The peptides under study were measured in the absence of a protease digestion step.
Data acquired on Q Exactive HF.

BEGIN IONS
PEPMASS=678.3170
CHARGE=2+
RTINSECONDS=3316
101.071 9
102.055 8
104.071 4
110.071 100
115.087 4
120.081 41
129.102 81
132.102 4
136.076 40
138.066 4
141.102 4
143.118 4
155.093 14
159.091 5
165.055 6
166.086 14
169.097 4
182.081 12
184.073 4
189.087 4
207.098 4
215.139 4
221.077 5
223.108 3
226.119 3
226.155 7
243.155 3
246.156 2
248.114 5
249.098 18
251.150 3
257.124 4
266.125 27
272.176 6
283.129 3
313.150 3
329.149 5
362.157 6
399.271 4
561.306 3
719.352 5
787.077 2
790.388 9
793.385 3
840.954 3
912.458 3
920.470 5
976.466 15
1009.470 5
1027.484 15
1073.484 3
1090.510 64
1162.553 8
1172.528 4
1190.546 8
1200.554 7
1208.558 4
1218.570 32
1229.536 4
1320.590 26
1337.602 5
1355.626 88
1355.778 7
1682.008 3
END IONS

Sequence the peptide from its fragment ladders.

Taking the precursor at m/z 678.3170 with its charge of 2+, we get a neutral mass of 1354.619 Da.

y series, reading in from the C-terminus, initial value water plus a proton (19.018):
y1 166.086: +147.068 = F
y2 329.149: +163.063 = Y
y ion 719.352: +390.203 = a stretch that the mass alone does not identify
y ion 790.388: +71.036 = A
y ion 976.466: +186.078 = W
y ion 1090.510: +114.044 = N
y ion 1218.570: +128.060 = Q
MH+ - last y ion: 137.06 = H

The b-ion series, read from the N-terminus, with a start of 1.007 (one proton):
b2 266.125: +265.118 = tentatively H + Q, order unknown
b ion 793.385: +527.260 = a stretch that the mass alone does not identify
b ion 1027.484: +234.099 = tentatively A + Y, or F + S, or H + P, order unknown
b ion 1190.546: +163.062 = Y
Subtracting water and the last b ion from MH+: 147.07 = F

b 793.385 plus y 719.352 differs from the neutral mass plus two protons by 156.10 = R

From these steps alone: HQNWAR[234.099 Da]YF.

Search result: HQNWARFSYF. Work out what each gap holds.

234.099 = FS (calculated 234.100)
Whole peptide: calculated 1354.621 Da, measured 1354.619.

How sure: confident, 99%
Explained peaks:
imm. H: 110.071
parent+: 1355.626
y8+: 1090.510
imm. F: 120.081
imm. Y: 136.076
y9+: 1218.570
b2+: 266.125
b2-NH3+: 249.098
y7+: 976.466
b8+: 1027.484
y1+: 166.086
imm. Q: 101.071
y6+: 790.388
b9+: 1190.546
a9+: 1162.553
y9-H2O+: 1200.554
b3-H2O+: 362.157
b2-H2O+: 248.114
y5+: 719.352
y2+: 329.149
imm. W: 159.091
b8-H2O+: 1009.470
b9-H2O+: 1172.528
y8-NH3+: 1073.484
b6+: 793.385